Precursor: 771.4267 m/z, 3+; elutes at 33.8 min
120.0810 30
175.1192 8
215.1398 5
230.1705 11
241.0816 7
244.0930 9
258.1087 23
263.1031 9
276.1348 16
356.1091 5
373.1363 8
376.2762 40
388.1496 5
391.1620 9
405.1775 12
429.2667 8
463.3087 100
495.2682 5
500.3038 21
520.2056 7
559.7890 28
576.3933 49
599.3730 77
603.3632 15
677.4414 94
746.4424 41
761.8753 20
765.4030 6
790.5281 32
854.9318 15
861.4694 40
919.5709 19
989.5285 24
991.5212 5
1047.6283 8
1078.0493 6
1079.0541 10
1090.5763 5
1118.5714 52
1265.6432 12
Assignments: 120.0810 is immonium F, 215.1398 is int. IT, 230.1705 is tag ion, 244.0930 is int. DQ, 258.1087 is int. QE, 263.1031 is int. FD, 276.1348 is int. FQ, 373.1363 is int. DQE, 376.2762 is y1, 391.1620 is int. FDQ, 405.1775 is int. QEF, 429.2667 is b2, 463.3087 is y2, 500.3038 is b3, 520.2056 is int. FDQE, 576.3933 is y3, 599.3730 is b4, 677.4414 is y4, 746.4424 is b5, 790.5281 is y5, 861.4694 is b6, 919.5709 is y6, 989.5285 is b7, 1047.6283 is y7, 1090.5763 is a8, 1118.5714 is b8, 1265.6432 is b9
Peptide call: (tmt)-AQAVFDQEFQEITLSK(tmt)
Match probability: 0.99
Modifications: a TMT 6/10/11-plex tag on the N-terminus and a TMT 6/10/11-plex tag on K16 | Calculated mass: 2311.2466 Da | Matched intensity: 85% | Bonds covered: 14 of 15 | Protein's organism: Chlamydomonas reinhardtii | Measured neutral mass: 2311.258 Da

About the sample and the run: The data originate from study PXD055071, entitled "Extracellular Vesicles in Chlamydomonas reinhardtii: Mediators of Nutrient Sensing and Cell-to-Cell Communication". This sample is of Chlamydomonas reinhardtii origin. Recorded for this sample: material: extracellular vesicles from culture medium. Digestion protease: trypsin. Acquired on Orbitrap Fusion with HCD.